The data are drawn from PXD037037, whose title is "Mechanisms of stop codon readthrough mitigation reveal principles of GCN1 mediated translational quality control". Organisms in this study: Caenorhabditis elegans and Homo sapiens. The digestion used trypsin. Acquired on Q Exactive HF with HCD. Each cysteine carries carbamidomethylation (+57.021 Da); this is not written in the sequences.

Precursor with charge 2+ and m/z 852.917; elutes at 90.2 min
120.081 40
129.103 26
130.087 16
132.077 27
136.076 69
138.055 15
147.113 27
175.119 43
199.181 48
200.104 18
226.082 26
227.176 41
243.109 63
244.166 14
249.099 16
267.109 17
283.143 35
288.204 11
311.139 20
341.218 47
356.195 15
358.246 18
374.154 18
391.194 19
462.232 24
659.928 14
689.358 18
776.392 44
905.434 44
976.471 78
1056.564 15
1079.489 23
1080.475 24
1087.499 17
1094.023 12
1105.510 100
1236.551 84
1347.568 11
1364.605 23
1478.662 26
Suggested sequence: LLNQMEAESNLASER
ID confidence: 0.99
Elemental formula: C69H117N21O27S | Calculated monoisotopic mass: 1703.8148 Da | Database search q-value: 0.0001 | Protein match: Erlin (erl-1, A3QMC6) | Protein's organism: Caenorhabditis elegans | Order taken from the database: N10-L11, S13-E14
Ions assigned:
175.12: y1
199.18: a2
227.18: b2
243.11: int NQ
341.22: b3
356.20: int LNQ
391.19: y3
462.23: y4
689.36: y6
776.39: y7
905.43: y8
976.47: y9
1087.50: y10-H2O
1105.51: y10
1236.55: y11
1364.61: y12
1478.66: y13